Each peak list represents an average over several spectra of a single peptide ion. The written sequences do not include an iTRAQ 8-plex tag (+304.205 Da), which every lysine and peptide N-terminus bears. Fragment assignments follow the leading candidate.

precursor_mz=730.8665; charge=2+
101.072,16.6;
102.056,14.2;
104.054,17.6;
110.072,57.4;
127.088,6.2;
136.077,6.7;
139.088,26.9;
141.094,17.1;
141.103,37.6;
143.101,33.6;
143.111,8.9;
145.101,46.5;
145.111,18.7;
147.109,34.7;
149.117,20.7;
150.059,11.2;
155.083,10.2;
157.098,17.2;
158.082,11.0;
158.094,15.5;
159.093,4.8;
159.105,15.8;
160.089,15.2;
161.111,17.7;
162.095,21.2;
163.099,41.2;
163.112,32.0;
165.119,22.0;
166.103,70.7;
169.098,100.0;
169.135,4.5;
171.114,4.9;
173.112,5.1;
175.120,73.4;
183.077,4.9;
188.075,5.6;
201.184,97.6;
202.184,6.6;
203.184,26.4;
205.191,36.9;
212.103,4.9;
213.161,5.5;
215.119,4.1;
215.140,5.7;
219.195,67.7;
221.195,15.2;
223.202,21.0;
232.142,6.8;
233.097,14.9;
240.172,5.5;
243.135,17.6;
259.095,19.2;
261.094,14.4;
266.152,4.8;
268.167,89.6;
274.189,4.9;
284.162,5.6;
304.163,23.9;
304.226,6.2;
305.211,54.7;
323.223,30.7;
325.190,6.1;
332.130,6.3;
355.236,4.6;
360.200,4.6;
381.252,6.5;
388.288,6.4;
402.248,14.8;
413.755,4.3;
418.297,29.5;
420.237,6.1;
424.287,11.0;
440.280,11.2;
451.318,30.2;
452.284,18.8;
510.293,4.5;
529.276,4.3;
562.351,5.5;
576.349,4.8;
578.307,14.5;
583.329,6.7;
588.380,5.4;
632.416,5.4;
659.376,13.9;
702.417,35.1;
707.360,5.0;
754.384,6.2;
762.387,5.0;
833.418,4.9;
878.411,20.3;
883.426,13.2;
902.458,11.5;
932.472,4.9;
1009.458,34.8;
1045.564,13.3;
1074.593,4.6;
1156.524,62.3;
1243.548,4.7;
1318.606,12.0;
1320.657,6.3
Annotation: y1 +R 175.120 | y2 +G 232.142 | y3 +Q 360.200 | y5 +FA 578.307 | y6 +E 707.360 | y8 +GN 878.411 | y9 +M 1009.458 | b1 +F 452.284 | b2 +M 583.329 | b4 +GN 754.384 | b5 +E 883.426 | y1-17 158.094 | y2-17 215.119 | a1 424.287 | imm(Q) 101.072 | imm(E) 102.056 | imm(M) 104.054 | intact tag 305.211
Possible identities:
1. FMGNEFAQGR: fairly high
Mods: only the fixed ones
Matched intensity: 18%

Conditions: Sample: Escherichia coli. Fragmented using HCD.